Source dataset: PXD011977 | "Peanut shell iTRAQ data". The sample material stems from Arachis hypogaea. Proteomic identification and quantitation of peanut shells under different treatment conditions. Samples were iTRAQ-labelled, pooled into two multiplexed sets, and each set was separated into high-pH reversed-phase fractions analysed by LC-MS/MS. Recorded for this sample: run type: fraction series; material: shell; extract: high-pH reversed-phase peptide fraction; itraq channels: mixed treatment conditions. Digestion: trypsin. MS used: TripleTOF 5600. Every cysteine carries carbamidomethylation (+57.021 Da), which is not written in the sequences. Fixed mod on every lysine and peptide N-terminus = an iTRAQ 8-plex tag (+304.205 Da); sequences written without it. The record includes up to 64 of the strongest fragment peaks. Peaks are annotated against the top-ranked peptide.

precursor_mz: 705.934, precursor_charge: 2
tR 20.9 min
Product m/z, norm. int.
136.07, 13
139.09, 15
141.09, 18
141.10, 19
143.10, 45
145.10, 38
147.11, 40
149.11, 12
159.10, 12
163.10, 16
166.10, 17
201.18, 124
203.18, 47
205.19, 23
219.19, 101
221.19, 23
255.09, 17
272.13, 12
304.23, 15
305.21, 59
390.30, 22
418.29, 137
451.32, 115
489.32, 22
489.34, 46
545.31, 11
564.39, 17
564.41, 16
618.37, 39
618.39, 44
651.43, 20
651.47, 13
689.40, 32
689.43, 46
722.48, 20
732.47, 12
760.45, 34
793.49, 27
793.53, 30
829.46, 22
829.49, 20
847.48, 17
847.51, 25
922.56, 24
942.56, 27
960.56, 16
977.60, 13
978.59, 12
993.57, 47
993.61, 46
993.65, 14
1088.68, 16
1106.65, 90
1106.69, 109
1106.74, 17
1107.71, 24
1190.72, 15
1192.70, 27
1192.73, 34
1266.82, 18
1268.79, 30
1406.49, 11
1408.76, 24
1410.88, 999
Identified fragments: 451.32 (y1 +K); 564.41 (y2 +L); 651.43 (y3 +S); 722.48 (y4 +A); 922.56 (y6 +EA); 993.57 (y7 +A); 418.29 (b1 +L); 489.34 (b2 +A); 618.37 (b3 +E); 689.40 (b4 +A); 760.45 (b5 +A); 847.48 (b6 +S); 960.56 (b7 +L); 829.46 (b6-H2O); 942.56 (b7-H2O); 390.30 (a1); 1410.88 (precursor); 305.21 (whole tag)
ID: LAEAASLK
Match confidence: 99%
Chemical formula: C49[13C]14H111N15[15N]2O18; Theoretical neutral mass: 1409.8703 Da; Explained intensity: 55%